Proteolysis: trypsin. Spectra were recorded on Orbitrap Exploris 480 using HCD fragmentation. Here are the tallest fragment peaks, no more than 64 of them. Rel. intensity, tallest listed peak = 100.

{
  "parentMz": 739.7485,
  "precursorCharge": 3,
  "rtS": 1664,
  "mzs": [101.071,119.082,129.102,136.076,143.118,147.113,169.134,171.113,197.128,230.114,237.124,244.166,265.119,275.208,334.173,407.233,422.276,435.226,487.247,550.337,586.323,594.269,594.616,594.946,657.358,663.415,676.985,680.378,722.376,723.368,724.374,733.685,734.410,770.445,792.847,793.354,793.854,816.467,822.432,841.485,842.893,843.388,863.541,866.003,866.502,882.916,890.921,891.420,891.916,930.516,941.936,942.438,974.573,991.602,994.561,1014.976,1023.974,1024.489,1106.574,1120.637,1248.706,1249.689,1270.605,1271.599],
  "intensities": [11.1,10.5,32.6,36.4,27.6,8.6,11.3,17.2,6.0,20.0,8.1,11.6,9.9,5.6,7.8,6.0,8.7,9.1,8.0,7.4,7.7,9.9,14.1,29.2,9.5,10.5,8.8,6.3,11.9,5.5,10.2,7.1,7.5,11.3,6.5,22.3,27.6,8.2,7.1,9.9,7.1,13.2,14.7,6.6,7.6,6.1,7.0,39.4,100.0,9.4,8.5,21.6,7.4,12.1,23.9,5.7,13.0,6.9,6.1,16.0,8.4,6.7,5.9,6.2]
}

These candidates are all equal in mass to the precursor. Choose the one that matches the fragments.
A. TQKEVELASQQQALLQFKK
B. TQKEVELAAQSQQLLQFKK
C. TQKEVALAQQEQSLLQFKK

C (TQKEVALAQQEQSLLQFKK). Matched b and y ions by option: 12 for A, 12 for B and 19 for C.

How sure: confident
Annotated peaks:
* 147.113 = y1
* 275.208 = y2
* 422.276 = y3
* 550.337 = y4
* 663.415 = y5
* 863.541 = y7
* 991.602 = y8
* 1120.637 = y9
* 1248.706 = y10
* 816.467 = y14²⁺
* 866.003 = y15²⁺
* 930.516 = y16²⁺
* 994.561 = y17²⁺
* 230.114 = b2
* 487.247 = b4
* 586.323 = b5
* 657.358 = b6
* 770.445 = b7
* 841.485 = b8
* 129.102 = y1-H2O
* 974.573 = y8-NH3
* 680.378 = y11-NH3²⁺
* 101.071 = immonium Q
* 866.502 = y15²⁺+i